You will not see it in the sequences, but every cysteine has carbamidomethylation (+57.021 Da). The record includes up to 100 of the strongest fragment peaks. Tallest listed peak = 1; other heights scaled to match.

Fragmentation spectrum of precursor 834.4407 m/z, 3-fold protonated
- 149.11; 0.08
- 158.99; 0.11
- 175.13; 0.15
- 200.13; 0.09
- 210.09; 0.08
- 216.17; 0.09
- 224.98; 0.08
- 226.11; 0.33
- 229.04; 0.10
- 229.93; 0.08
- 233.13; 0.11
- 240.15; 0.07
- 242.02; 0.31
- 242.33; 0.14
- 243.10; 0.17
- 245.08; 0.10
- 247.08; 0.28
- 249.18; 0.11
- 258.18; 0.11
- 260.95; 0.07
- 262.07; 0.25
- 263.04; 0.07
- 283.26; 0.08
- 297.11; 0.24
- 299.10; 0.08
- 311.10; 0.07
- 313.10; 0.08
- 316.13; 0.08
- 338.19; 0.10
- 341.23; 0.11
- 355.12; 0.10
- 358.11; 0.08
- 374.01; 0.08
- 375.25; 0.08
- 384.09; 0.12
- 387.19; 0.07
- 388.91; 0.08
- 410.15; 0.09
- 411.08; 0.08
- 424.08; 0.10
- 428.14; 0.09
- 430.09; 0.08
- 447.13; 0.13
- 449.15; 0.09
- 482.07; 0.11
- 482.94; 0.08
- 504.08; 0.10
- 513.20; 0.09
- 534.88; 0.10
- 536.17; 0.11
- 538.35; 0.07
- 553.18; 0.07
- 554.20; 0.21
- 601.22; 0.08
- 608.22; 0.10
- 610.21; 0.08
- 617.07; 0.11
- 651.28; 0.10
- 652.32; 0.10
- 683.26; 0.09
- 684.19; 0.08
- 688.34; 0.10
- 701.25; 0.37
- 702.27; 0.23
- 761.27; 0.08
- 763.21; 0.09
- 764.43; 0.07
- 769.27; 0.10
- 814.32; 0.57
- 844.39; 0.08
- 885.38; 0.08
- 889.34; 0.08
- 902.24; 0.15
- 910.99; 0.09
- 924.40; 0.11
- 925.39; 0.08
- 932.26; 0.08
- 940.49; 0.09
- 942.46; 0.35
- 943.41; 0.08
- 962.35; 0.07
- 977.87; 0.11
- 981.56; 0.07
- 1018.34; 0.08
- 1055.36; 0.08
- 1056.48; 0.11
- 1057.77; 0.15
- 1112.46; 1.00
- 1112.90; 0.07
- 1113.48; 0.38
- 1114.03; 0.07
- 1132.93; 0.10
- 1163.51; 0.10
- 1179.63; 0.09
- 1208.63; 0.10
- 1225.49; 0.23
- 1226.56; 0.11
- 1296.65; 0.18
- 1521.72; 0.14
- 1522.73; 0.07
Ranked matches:
1. LQVFYIESPQAIGLQLFYESR, probability 99%
Monoisotopic mass: 2500.3002 Da | Precursor mass error: +0.0 ppm | Intensity explained: 41% | Cleavages seen: 15 of 20 | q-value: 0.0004 | Neutral mass: 2500.300 Da | Stretches of unproven order: L1-Q2, F4-Y5, I6-S8, P9-Q10
Marked peaks: [(175.13, "y1"), (224.98, "b2-NH3"), (242.02, "b2"), (245.08, "y2-NH3"), (262.07, "y2"), (313.10, "a3"), (341.23, "b3"), (374.01, "y3-NH3"), (536.17, "y4-H2O"), (554.20, "y4"), (651.28, "b5"), (683.26, "y5-H2O"), (701.25, "y5"), (761.27, "y13++"), (814.32, "y6"), (844.39, "b15++"), (924.40, "y7-H2O"), (942.46, "y7"), (943.41, "y7 13C"), (962.35, "b8-H2O"), (1055.36, "y8"), (1056.48, "b18++"), (1112.46, "y9"), (1225.49, "y10"), (1226.56, "y10 13C"), (1296.65, "y11"), (1521.72, "y13"), (1522.73, "y13 13C")]

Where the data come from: Protease: trypsin. MS/MS fragmentation: HCD. Fragment masses are of low resolution, good to about 0.5 m/z.